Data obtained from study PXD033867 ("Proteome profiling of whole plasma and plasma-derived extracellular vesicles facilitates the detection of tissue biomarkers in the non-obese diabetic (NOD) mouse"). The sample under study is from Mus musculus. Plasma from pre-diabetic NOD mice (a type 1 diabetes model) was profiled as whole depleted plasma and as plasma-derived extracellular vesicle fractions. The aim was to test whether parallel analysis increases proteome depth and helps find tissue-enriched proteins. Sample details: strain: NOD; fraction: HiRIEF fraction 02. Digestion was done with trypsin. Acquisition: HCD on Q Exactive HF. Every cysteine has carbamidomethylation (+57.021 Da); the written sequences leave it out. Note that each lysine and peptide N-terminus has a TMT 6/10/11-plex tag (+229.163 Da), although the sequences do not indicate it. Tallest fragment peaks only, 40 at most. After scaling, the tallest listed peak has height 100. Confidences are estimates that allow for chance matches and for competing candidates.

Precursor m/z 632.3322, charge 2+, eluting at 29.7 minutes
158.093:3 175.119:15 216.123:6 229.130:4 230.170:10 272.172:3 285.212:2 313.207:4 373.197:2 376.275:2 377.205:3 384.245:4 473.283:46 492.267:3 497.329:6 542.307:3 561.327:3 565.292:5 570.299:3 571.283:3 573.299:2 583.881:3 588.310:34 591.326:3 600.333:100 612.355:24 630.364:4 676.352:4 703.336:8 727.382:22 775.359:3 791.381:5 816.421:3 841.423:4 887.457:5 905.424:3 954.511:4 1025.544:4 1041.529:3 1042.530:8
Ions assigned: y1 +R (175.119), y5 (473.283), y6 +N[+0.9840] (588.310), y7 +D (703.336), y8 +L (816.421), y9 +A (887.457), b1 +M[+15.9949] (377.205), b3 +AL (561.327), b4 +D (676.352), b5 +N[+0.9840] (791.381), b7 +GG (905.424), y1-17 (158.093), y2-17 (229.130), y6-17 (571.283), b2-64 (384.245), b3-64 (497.329), b4-64 (612.355), b5-64 (727.382), b7-64 (841.423), b8-64 (954.511), b9-64 (1025.544), precursor-64^2+ (600.333), intact tag (230.170)
Possible peptides:
* M[+15.9949]ALDN[+0.9840]GGLAR 0.99
Mods: oxidation on M1 and deamidation on N5 | Calculated mass: 1262.6492 Da | Mass error: +0.5 ppm | Matched intensity: 84% | Bond coverage: 7 of 9 | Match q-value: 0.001 | Protein: Inter alpha-trypsin inhibitor, heavy chain 4 (Itih4, A6X935) | Neutral mass: 1262.650 Da | Residues the ladder does not order: L8-A9